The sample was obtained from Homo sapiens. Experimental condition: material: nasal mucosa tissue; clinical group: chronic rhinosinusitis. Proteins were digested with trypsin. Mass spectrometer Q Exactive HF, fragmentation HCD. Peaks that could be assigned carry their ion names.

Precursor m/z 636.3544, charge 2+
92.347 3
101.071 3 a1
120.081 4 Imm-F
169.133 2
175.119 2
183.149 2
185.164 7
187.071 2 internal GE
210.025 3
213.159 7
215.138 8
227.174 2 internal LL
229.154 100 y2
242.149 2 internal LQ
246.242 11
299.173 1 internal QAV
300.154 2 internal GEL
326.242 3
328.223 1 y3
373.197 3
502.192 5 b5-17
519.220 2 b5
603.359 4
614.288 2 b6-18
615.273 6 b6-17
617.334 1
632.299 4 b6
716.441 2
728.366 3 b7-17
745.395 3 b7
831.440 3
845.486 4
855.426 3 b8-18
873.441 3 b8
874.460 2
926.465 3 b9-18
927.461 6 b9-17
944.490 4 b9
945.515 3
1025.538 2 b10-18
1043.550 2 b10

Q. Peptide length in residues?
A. 12 amino acid residues.

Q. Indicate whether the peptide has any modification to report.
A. No modifications to list.

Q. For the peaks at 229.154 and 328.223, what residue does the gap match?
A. The spacing of 99.069 matches valine (V), whose residue mass is 99.068.

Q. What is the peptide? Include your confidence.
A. QGFGELLQAVPL (prob. 0.99)

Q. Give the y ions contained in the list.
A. y2 and y3.

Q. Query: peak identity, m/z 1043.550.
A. The ion b10 gives the peak at m/z 1043.550; it corresponds to the first 10 residues (QGFGELLQAV), charge 1+.